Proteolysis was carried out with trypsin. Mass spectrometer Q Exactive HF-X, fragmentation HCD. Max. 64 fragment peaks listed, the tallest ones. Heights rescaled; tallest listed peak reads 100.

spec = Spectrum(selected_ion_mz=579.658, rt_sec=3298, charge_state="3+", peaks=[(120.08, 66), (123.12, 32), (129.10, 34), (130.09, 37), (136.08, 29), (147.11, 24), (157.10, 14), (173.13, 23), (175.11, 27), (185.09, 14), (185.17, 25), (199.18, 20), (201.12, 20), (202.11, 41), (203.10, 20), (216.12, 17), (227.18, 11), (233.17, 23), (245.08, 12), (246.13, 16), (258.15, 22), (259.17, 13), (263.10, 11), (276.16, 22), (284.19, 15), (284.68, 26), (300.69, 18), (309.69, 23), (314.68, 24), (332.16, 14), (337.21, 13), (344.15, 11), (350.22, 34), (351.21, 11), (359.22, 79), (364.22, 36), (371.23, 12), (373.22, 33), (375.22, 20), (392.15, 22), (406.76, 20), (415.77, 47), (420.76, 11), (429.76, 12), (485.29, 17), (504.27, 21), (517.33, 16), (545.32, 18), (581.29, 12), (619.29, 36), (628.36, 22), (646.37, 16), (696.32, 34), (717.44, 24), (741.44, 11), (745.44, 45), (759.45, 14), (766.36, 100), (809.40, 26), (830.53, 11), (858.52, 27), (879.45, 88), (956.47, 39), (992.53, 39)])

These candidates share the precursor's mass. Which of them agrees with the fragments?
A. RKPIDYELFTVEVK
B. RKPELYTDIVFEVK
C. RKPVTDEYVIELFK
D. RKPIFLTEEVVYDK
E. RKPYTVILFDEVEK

Choice E (RKPYTVILFDEVEK).

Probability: 99%
Identified fragments: y1 +K 147.11 | y2 +E 276.16 | y3 +V 375.22 | y4 +E 504.27 | y5 +D 619.29 | y6 +F 766.36 | y7 +L 879.45 | y8 +I 992.53 | b4 545.32 | b5 +T 646.37 | b6 +V 745.44 | b6 2+ 373.22 | b7 +I 858.52 | b7 2+ 429.76 | y1-H2O 129.10 | y1-NH3 130.09 | y2-H2O 258.15 | b5-H2O 628.36 | b5-H2O 2+ 314.68 | b6-H2O 2+ 364.22 | b7-H2O 2+ 420.76 | a4 517.33 | a6 717.44 | internal-TV-CO 173.13 | internal-IL-CO 199.18 | internal-TV 201.12 | internal-IL 227.18 | internal-DE 245.08 | internal-FD 263.10 | internal-DEV 344.15 | internal-FDE 392.15 | immonium F 120.08 | immonium Y 136.08
Likely also present: TTFIDEGTFK, 2+, precursor 579.79. Ions: b2 203.10 | y5 581.29 | y6 696.32 | y7 809.40 | y8 956.47